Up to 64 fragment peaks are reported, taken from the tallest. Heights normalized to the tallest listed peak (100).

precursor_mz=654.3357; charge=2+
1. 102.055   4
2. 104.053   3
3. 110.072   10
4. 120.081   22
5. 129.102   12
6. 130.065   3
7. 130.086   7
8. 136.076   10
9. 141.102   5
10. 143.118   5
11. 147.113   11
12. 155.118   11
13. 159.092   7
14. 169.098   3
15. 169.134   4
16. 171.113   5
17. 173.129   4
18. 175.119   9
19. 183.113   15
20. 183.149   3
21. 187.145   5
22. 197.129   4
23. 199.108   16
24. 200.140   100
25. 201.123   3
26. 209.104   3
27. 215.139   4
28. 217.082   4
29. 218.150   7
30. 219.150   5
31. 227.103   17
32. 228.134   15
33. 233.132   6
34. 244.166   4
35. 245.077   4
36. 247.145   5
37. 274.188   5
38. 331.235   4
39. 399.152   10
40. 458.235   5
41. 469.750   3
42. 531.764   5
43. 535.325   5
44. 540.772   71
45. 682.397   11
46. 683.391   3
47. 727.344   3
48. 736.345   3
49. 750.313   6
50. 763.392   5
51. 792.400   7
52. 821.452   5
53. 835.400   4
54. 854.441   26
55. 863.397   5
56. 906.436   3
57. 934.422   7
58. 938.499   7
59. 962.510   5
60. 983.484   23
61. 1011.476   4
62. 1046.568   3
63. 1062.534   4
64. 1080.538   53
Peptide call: NLPEGDFGFLAK (99%)
Modified residues: none
Bonds covered: 8 of 11
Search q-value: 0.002
Peaks accounted for: 147.113 [y1], 218.150 [y2], 331.235 [y3], 535.325 [y5], 682.397 [y6], 854.441 [y8], 983.484 [y9], 1080.538 [y10], 540.772 [y10^2], 228.134 [b2], 129.102 [y1-H2O], 130.086 [y1-NH3], 201.123 [y2-NH3], 1062.534 [y10-H2O], 531.764 [y10-H2O^2], 200.140 [a2], 199.108 [PE-CO internal], 227.103 [PE internal], 399.152 [PEGD internal], 102.055 [imm(E)], 120.081 [imm(F)]

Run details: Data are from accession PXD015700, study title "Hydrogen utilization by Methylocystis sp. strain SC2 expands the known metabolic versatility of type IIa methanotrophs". The sample originates from Methylocystis hydrogenophila. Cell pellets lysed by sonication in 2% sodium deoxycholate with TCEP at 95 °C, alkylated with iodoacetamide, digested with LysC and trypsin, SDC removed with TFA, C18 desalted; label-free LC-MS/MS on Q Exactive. Cleaved with trypsin. MS/MS acquired on Q Exactive.